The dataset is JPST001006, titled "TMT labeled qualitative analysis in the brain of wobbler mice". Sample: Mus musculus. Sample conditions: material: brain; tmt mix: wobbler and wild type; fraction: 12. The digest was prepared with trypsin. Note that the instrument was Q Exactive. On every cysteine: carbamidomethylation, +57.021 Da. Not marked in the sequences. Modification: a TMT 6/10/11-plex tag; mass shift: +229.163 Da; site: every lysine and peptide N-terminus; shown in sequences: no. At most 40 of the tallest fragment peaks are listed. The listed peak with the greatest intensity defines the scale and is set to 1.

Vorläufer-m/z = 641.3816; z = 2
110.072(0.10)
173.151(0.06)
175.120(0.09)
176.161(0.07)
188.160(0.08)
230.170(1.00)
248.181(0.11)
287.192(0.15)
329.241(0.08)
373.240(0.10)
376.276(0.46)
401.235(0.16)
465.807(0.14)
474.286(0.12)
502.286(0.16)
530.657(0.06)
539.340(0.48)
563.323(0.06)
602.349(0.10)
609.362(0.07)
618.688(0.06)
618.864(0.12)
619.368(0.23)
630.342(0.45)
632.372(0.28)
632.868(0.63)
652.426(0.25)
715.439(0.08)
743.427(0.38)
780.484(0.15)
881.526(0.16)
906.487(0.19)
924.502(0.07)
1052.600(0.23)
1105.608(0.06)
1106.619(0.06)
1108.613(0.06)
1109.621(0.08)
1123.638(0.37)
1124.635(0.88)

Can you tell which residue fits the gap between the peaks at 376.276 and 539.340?
The gap equals 163.064 and corresponds to tyrosine (Y), which has a residue mass of 163.063.

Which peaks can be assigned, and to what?
230.170 [tag ion], 287.192 [b1], 373.240 [a2], 376.276 [y1], 401.235 [b2], 474.286 [a3], 502.286 [b3], 539.340 [y2], 602.349 [a4], 630.342 [b4], 632.372 [p-H2O^2+], 632.868 [p-NH3^2+], 652.426 [y3], 743.427 [b5], 780.484 [y4], 881.526 [y5], 906.487 [b6]

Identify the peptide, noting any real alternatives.
GNTQIYK
ID confidence: confident, 99%

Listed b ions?
b1, b2, b3, b4, b5 and b6.

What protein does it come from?
Leucine-rich glioma-inactivated protein 1 (Lgi1, Q9JIA1), residues 543 to 549.

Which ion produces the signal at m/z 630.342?
Ion b4 is the peak at m/z 630.342: the first 4 residues (GNTQ), charge 1+.

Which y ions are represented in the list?
y1, y2, y3, y4 and y5.